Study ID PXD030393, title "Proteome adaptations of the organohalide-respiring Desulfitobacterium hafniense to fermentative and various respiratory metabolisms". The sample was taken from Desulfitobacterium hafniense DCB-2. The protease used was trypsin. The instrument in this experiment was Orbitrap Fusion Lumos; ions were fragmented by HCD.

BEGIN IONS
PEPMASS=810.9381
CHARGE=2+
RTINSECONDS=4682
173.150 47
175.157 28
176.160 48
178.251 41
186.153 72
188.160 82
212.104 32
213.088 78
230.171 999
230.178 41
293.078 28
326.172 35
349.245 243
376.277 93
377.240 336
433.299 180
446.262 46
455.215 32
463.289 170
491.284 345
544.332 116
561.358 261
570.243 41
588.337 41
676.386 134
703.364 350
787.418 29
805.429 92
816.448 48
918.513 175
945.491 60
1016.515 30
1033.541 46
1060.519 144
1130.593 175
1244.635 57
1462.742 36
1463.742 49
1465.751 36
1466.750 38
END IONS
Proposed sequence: (tmt)-FNPDLEDQGK(tmt) - 99%
Modified residues: a TMT 6/10/11-plex tag on the N-terminus and a TMT 6/10/11-plex tag on K10
Chemical formula: C66[13C]8H115N15[15N]2O23
Bonds covered: 9 of 9
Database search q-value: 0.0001
Protein match: Pyruvate:ferredoxin oxidoreductase (Dhaf_0054, B8FY18)
Position in protein: 1105-1114
Taxon: Desulfitobacterium hafniense
Measured neutral mass: 1619.862 Da
Stretches of unproven order: none
Fragment annotation:
mz,ion
212.104,NP internal
213.088,PD internal
230.171,tag ion
326.172,PDL internal
349.245,a1
376.277,y1
377.240,b1
433.299,y2
455.215,PDLE internal
463.289,a2
491.284,b2
544.332,y3-17
561.358,y3
570.243,PDLED internal
588.337,b3
676.386,y4
703.364,b4
787.418,y5-18
805.429,y5
816.448,b5
918.513,y6
945.491,b6
1016.515,y7-17
1033.541,y7
1060.519,b7
1130.593,y8
1244.635,y9